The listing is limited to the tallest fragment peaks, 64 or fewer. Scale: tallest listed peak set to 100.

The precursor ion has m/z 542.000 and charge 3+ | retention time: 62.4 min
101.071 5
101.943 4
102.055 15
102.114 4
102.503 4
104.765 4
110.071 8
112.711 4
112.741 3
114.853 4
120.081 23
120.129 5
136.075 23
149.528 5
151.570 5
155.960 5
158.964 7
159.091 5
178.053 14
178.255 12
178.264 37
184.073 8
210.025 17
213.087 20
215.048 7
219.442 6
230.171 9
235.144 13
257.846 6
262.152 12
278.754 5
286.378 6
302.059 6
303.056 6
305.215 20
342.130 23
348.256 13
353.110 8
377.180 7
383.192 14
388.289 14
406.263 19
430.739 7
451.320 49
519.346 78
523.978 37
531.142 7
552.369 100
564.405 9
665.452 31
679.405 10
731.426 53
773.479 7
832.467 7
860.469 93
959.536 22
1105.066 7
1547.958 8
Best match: (+304.21)-TLPDEVLTK(+304.21) (confidence 99%)
Modifications: a TMTpro tag on the N-terminus and a TMTpro tag on K9; Chemical formula: C61[13C]14H128N12[15N]4O22; Calculated mass: 1622.9740 Da; Share of listed intensity explained: 54%; Bonds covered: 7 of 8; From protein: Apoptosis inhibitor 5 (Api5, O35841); Location: 161-169; Measured neutral mass: 1622.978 Da; Order taken from the database: P3-D4
Matched peaks: y1 at 451.320; y2 at 552.369; y3 at 665.452; b1 at 406.263; b2 at 519.346; b4 at 731.426; b5 at 860.469; b6 at 959.536; int PD at 213.087; int PDE at 342.130; Imm-E at 102.055; whole tag at 305.215

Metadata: Organism(s): Mus musculus. Conditions of this sample: material: heart. Digest: trypsin. How were the spectra acquired? On Orbitrap Fusion Lumos, using HCD.